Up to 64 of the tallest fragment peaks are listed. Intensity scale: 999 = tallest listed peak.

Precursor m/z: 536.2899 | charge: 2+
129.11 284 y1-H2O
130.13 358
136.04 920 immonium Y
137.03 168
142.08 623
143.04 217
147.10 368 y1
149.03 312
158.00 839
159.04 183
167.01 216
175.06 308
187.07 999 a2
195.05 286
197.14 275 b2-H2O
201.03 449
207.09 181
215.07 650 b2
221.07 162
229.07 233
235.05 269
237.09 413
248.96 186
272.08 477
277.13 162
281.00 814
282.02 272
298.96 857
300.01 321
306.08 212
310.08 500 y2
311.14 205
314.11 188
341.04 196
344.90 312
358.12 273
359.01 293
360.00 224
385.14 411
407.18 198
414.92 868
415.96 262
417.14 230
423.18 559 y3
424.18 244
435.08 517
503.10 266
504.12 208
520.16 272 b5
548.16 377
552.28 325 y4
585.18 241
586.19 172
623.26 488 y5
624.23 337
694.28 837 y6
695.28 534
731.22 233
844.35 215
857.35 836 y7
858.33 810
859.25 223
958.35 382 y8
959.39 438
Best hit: ITYAAELYK (confidence 99%)
Mods: none
Chemical formula: C51H78N10O15
Calculated mass: 1070.5648 Da
Mass error: +0.4 ppm
Matched intensity: 31%
Precursor neutral mass: 1070.565 Da
Order not shown by the fragments: none

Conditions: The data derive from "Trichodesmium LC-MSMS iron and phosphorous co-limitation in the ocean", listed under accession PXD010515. The specimen is from Trichodesmium erythraeum IMS101. The proteins underwent trypsin digestion. Measurements were performed with Orbitrap Fusion as the instrument. Fragment tolerance: 0.5 m/z.